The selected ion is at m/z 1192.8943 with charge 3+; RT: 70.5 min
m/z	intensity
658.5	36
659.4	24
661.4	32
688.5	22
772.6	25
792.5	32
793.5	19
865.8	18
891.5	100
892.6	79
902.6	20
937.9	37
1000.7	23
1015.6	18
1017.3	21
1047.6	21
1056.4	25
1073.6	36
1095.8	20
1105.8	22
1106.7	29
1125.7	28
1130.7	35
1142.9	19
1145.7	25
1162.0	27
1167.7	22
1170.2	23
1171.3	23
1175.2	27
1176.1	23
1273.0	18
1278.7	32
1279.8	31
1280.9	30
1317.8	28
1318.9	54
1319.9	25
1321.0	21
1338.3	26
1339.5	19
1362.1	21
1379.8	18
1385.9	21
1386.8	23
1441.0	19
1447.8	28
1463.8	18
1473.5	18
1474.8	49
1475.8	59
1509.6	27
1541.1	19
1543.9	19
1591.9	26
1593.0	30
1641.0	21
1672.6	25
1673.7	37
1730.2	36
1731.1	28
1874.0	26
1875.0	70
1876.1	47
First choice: MSDLLQDVN(deam)QQLDQTANTLESTDQDIAN(deam)QIRG 0.20; or MSDLLQDVN(deam)QQLDQTANTLESTDQDIANQ(deam)IRG 0.10; or MSDLLQDVNQ(deam)QLDQTANTLESTDQDIAN(deam)QIRG 0.10; or MSDLLQDVN(deam)QQLDQTANTLESTDQ(deam)DIANQIRG 0.10
Peak assignments under the best match:
- 772.6: y7
- 1015.6: y9 +QD
- 1130.7: y10 +D
- 1318.9: y12 +ST
- 1447.8: y13 +E
- 1338.3: y24++
- 1509.6: y27++ +QDV
- 688.5: b6
- 902.6: b8 +DV
- 1145.7: b10 +N(deam)Q
- 1386.8: b12 +QL
- 1673.7: b30++
- 1543.9: y14-NH3 or b28-H2O++
- 1319.9: y12 M+1

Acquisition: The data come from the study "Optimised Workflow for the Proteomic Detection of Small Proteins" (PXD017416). Biological source: Bacillus subtilis subsp. subtilis str. 168. Recorded for this sample: strain: 168 trp+; material: cells (intracellular proteins); extract: Lys-C digest; method: LTQ Orbitrap Elite, CID. Fragmentation technique: CID. Fragment m/z values are accurate only to about 0.5.